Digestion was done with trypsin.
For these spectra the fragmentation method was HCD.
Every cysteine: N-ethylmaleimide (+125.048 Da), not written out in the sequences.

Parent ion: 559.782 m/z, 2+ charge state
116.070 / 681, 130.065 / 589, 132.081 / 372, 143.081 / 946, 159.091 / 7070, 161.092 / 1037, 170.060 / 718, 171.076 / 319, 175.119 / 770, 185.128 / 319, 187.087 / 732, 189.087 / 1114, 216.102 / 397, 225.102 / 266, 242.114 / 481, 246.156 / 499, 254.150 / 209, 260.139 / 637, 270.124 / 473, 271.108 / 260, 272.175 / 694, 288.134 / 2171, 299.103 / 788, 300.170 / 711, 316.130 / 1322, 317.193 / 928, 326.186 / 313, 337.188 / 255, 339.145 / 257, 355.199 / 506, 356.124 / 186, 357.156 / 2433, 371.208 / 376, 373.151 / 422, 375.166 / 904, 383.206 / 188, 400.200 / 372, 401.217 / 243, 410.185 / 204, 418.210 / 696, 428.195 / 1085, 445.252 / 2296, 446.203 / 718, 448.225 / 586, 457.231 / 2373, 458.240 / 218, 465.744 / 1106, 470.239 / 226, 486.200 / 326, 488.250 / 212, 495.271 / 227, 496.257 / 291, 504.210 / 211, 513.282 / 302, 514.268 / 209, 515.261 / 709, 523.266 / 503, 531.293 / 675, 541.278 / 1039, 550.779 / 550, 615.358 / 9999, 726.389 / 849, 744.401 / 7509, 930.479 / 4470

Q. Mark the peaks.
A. 143.081 -> internal AA; 159.091 -> imm(W); 161.092 -> a2; 171.076 -> b2-H2O; 175.119 -> y1; 189.087 -> b2; 246.156 -> y2; 260.139 -> internal TW-CO; 270.124 -> internal TW-H2O; 288.134 -> internal TW; 300.170 -> y3-NH3; 316.130 -> internal WE; 317.193 -> y3; 357.156 -> b3-H2O; 373.151 -> internal WEG; 375.166 -> b3; 445.252 -> y4; 457.231 -> y8-NH3²⁺; 465.744 -> y8²⁺; 486.200 -> b4-H2O; 504.210 -> b4; 550.779 -> precursor-H2O²⁺; 615.358 -> y6; 726.389 -> y7-H2O; 744.401 -> y7; 930.479 -> y8

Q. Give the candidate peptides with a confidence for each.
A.
1) STWEGIQAAR, 0.99

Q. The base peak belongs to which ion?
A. m/z 615.358 = y6; the last 6 residues (GIQAAR), charge 1+.

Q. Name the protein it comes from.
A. Transaldolase (FGENESH: predicted gene_12.96, A0A0K3CNM1, Rhodotorula toruloides), residues 1157 to 1166; it is shared, with other genes numbering 3.

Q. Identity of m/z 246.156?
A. m/z: 246.156 | Ion: y2 | Description: the last 2 residues (AR), charge 1+

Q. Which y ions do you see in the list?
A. y1, y2, y3, y4, y6, y7 and y8.